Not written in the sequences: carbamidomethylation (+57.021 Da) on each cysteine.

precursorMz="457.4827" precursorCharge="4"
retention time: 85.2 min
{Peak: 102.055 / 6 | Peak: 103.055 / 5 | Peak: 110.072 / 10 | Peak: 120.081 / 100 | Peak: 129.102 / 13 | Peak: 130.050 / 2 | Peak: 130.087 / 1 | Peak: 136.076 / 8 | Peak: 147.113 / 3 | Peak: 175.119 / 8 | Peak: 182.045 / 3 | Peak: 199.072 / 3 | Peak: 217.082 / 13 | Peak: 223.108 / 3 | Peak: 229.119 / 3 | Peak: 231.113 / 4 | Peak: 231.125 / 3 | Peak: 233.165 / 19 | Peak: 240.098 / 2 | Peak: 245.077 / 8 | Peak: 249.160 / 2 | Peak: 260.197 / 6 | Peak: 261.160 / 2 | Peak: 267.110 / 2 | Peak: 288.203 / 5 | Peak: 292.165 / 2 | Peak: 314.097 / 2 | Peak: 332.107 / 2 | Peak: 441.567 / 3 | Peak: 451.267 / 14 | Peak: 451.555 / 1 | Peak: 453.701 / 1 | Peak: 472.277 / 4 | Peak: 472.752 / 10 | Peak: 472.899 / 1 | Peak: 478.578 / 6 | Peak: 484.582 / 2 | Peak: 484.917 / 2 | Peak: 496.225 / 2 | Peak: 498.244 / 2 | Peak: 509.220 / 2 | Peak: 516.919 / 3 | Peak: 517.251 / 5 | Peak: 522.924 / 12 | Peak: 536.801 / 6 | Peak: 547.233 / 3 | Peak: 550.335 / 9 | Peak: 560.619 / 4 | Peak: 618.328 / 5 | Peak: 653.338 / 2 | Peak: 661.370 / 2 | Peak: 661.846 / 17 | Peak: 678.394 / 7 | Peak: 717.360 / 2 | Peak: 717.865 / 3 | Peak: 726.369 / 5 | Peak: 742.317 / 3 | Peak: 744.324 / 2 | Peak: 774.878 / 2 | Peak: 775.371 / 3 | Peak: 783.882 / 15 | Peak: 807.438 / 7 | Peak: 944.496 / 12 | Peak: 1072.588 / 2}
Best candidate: FLN[Deamidated]ESYKHEQVYIR
Assignment confidence: 0.99
Chemical formula: C84H123N21O25 | Precursor mass error: +1.0 ppm | Share of listed intensity explained: 80% | Neutral mass: 1825.902 Da
What each peak is:
| m/z | ion |
|---|---|
| 102.055 | immonium E |
| 110.072 | immonium H |
| 120.081 | immonium F |
| 136.076 | immonium Y |
| 175.119 | y1 |
| 199.072 | ES-18 internal |
| 217.082 | ES internal |
| 229.119 | LN[Deamidated] internal |
| 233.165 | a2 |
| 245.077 | N[Deamidated]E internal |
| 261.160 | b2 |
| 267.110 | HE internal |
| 288.203 | y2 |
| 292.165 | YK internal |
| 314.097 | N[Deamidated]ES-18 internal |
| 332.107 | N[Deamidated]ES internal |
| 441.567 | y10^3+ |
| 451.267 | y3 |
| 472.752 | y7^2+ |
| 484.582 | y11^3+ |
| 484.917 | y11^3+ isotope |
| 522.924 | y12^3+ |
| 536.801 | y8^2+ |
| 550.335 | y4 |
| 560.619 | y13^3+ |
| 618.328 | y9^2+ |
| 653.338 | y10-17^2+ |
| 661.370 | y5-17 |
| 661.846 | y10^2+ |
| 678.394 | y5 |
| 717.360 | y11-18^2+ |
| 717.865 | y11-18^2+ isotope |
| 726.369 | y11^2+ |
| 774.878 | y12-18^2+ |
| 775.371 | y12-17^2+ |
| 783.882 | y12^2+ |
| 807.438 | y6 |
| 944.496 | y7 |
| 1072.588 | y8 |

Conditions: Sampled organism(s): Homo sapiens. The digesting enzyme was trypsin. Precursor fragmentation: HCD.